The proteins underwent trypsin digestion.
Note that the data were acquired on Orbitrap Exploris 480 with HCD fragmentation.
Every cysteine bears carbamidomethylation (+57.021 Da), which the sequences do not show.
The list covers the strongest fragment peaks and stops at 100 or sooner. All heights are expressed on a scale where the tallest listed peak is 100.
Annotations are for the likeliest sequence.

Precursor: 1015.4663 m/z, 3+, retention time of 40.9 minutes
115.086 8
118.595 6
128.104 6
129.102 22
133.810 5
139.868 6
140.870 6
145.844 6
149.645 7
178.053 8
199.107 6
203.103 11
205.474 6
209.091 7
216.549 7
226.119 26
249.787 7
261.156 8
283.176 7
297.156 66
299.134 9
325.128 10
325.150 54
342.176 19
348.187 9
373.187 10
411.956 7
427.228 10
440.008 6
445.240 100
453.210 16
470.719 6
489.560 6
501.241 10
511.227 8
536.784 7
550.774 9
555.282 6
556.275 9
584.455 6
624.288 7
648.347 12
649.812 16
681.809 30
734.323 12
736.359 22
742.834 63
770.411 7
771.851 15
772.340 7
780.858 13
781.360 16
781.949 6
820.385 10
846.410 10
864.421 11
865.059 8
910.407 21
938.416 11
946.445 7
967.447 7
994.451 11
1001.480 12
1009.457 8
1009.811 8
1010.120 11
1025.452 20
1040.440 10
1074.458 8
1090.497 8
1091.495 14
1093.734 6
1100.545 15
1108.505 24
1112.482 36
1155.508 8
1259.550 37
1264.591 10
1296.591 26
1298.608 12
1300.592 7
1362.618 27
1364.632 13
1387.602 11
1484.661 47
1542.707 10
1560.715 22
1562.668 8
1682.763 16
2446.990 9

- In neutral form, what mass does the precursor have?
  3043.377 Da, found by subtracting 1.00728 from the m/z and multiplying the difference by 3.

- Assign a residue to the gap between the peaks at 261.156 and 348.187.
  The observed gap, 87.031, agrees with the residue mass of serine (S), 87.032.

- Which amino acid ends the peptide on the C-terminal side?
  Residue: lysine (K).

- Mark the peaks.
  y1-H2O (129.102), internal PT (199.107), internal QP (226.119), y2 (261.156), internal PGK (283.176), a4 (297.156), internal PSN (299.134), b4 (325.150), internal GGVQ (342.176), y3 (348.187), internal PQF (373.187), y4-H2O (427.228), y4 (445.240), b5 (453.210), b10++ (501.241), b11++ (550.774), y5-H2O (555.282), y5-NH3 (556.275), b12++ (624.288), internal PGKEHV (648.347), b13++ (681.809), y13-NH3++ (734.323), y6 (736.359), y13++ (742.834), b15-H2O++ (771.851), b15-NH3++ (772.340), b15++ (780.858), b15++ isotope (781.360), b16-H2O++ (820.385), b9-H2O (846.410), b9 (864.421), y8 (938.416), b10 (1001.480), prec-H2O+++ (1009.457), y9 (1025.452), b11 (1100.545), y10 (1112.482), y20++ (1155.508), y11 (1259.550), y23-CH4SO++ (1264.591), y23++ (1296.591), b13-CH4SO (1298.608), b13 (1362.618), y12 (1387.602), y13 (1484.661), b15-H2O (1542.707), b15 (1560.715), y15 (1682.763)

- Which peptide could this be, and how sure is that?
  [-17.0265]-QGGVQPGKEHVM[+15.9949]DPTPQFSSSDYQPSNK
How sure: secure, 99%
Other possibilities: none found

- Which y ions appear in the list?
  y2, y3, y4, y6, y8, y9, y10, y11, y12, y13, y15, y20 and y23.

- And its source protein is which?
  3-oxoacyl-[acyl-carrier-protein] reductase (HID58_002387, A0ABQ8EMC5, Brassica napus), residues 48 to 75 (shared; other genes: 5).

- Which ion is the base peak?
  Assignment for m/z 445.240: y4, i.e. the last 4 residues (PSNK), charge 1+.

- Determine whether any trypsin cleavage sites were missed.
  missed=1; after K8.